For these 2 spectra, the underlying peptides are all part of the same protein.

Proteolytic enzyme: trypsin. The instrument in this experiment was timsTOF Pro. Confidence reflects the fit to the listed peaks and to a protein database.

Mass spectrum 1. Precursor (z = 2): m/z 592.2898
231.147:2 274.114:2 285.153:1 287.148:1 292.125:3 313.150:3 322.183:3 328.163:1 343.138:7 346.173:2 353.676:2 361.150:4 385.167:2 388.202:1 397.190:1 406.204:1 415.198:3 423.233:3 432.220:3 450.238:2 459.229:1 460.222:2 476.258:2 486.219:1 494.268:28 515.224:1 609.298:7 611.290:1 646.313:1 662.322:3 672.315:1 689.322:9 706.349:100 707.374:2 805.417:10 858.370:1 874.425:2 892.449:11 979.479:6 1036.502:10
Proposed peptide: FGSSVPDATFR (confidence 99%)
Interpreted peaks: 322.183 = y2; 423.233 = y3; 494.268 = y4; 609.298 = y5; 706.349 = y6; 353.676 = y6++; 805.417 = y7; 892.449 = y8; 979.479 = y9; 1036.502 = y10; 292.125 = b3; 406.204 = y3-NH3; 476.258 = y4-H2O; 689.322 = y6-NH3; 274.114 = b3-H2O; 361.150 = b4-H2O; 460.222 = b5-H2O; 385.167 = int PDAT

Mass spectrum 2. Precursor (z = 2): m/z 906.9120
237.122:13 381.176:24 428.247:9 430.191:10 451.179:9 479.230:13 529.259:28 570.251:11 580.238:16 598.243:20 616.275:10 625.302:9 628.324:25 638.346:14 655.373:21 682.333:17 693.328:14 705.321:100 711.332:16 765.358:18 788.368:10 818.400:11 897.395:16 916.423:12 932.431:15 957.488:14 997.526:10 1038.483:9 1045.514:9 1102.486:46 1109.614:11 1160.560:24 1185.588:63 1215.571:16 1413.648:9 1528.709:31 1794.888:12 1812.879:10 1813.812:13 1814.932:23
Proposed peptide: TYADFLGEQYMISM(ox)K (confidence 95%)
Interpreted peaks: 381.176 = y3; 625.302 = y5; 788.368 = y6; 916.423 = y7; 1102.486 = y9; 1215.571 = y10; 451.179 = b4; 598.243 = b5; 711.332 = b6; 897.395 = b8; 1038.483 = y9-CH4SO; 580.238 = b5-H2O; 693.328 = b6-H2O; 237.122 = a2; 570.251 = a5

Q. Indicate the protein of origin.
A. Serotransferrin (tfa, A0A8D0AFZ3, Sander lucioperca).

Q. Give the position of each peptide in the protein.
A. FGSSVPDATFR (620-630), TYADFLGEQYMISMK (657-671).

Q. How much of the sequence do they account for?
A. 26 of 696 residues, which is 4%.